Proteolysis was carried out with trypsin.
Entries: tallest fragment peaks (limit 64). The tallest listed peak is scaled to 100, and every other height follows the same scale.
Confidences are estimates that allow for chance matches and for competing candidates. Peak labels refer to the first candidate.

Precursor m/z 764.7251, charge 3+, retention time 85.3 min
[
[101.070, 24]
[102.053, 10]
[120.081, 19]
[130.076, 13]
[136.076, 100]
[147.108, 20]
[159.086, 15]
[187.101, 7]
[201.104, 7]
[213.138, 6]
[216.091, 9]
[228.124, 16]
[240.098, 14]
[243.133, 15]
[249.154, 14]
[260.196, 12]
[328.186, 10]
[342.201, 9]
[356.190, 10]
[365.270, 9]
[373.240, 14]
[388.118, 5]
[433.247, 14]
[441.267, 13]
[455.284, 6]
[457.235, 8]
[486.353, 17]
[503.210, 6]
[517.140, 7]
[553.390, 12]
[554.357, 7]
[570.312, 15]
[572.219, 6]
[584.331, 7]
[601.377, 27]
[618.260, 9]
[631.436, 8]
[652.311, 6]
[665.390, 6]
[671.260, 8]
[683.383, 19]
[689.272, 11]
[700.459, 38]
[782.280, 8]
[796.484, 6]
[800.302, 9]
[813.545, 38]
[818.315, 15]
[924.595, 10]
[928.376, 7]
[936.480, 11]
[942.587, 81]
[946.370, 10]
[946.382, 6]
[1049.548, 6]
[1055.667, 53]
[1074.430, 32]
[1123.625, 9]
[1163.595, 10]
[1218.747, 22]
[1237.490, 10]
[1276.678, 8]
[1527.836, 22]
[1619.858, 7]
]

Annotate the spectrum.
260.196  y2 +IK
700.459  y6
813.545  y7 +L
942.587  y8 +E
1055.667  y9 +I
1218.747  y10 +Y
503.210  b5
689.272  b7 +DA
818.315  b8 +E
946.370  b9 +Q
1074.430  b10 +Q
1237.490  b11 +Y
665.390  y11-NH3(2+)
671.260  b7-H2O
800.302  b8-H2O
928.376  b9-H2O
243.133  IE internal
328.186  LVD internal
342.201  ELV internal
441.267  LVDL internal
455.284  IELV internal
101.070  immonium Q
136.076  immonium Y

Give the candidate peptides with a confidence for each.
1. GTSQEDAEQQYIELVDLLIK (99%)

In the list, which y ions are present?
y2, y6, y7, y8, y9 and y10.

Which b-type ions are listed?
b5, b7, b8, b9, b10 and b11.

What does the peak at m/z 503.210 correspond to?
At m/z 503.210: b5, corresponding to the first 5 residues (GTSQE), charge 1+.